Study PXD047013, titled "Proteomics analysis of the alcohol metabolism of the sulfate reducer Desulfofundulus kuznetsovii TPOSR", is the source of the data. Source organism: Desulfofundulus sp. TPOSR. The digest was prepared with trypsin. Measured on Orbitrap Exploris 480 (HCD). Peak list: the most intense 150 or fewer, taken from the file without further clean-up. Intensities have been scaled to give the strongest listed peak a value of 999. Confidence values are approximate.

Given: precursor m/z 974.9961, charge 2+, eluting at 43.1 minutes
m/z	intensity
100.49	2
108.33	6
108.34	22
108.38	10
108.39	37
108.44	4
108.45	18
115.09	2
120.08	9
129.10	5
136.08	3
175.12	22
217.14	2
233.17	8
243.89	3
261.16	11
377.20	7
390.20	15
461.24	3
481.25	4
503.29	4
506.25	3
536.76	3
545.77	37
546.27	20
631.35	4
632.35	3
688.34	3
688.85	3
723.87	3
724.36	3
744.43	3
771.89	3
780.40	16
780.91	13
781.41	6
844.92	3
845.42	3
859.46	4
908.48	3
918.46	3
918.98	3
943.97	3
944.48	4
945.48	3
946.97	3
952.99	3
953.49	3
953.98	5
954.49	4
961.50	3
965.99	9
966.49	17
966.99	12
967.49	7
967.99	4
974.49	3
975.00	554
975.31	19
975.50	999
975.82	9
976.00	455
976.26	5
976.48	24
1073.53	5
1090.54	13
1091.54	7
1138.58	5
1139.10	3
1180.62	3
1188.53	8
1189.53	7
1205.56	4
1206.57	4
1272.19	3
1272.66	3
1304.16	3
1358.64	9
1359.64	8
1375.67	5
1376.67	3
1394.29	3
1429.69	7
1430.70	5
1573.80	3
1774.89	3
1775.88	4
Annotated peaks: [(175.12, "y1"), (377.20, "y3"), (506.25, "y4"), (961.50, "y8"), (481.25, "y8(2+)"), (1090.54, "y9"), (545.77, "y9(2+)"), (1205.56, "y10"), (1375.67, "y12"), (688.34, "y12(2+)"), (723.87, "y13(2+)"), (780.40, "y14(2+)"), (844.92, "y15(2+)"), (918.46, "y16(2+)"), (261.16, "b2"), (390.20, "b3"), (503.29, "b4"), (631.35, "b6"), (744.43, "b7"), (859.46, "b8"), (1774.89, "b16"), (944.48, "y8-17"), (1073.53, "y9-17"), (536.76, "y9-18(2+)"), (1188.53, "y10-17"), (1358.64, "y12-17"), (1429.69, "y13-17"), (771.89, "y14-17(2+)"), (233.17, "a2"), (965.99, "prec-18(2+)"), (966.49, "prec-17(2+)"), (975.00, "prec(2+)"), (120.08, "immonium F"), (546.27, "y9(2+) iso1"), (688.85, "y12(2+) iso1"), (780.91, "y14(2+) iso1"), (781.41, "y14(2+) iso2"), (845.42, "y15(2+) iso1"), (945.48, "y8-17 iso1"), (966.99, "prec-17(2+) iso1"), (967.49, "prec-17(2+) iso2"), (967.99, "prec-17(2+) iso3"), (975.50, "prec(2+) iso1"), (976.00, "prec(2+) iso2"), (1091.54, "y9 iso1"), (1189.53, "y10-17 iso1"), (1206.57, "y10 iso1"), (1359.64, "y12-17 iso1"), (1376.67, "y12 iso1"), (1430.70, "y13-17 iso1"), (1775.88, "b16 iso1")]
Top candidate: LFELAGIDEEVAREAMR (secure, 99%)
PTMs: none
Monoisotopic mass: 1947.9724 Da
Explained intensity: 91%
Cleavages seen: 12 of 16
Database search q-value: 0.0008
Observed mass: 1947.978 Da
Residues whose order the peaks leave open: E10-R13, A15-M16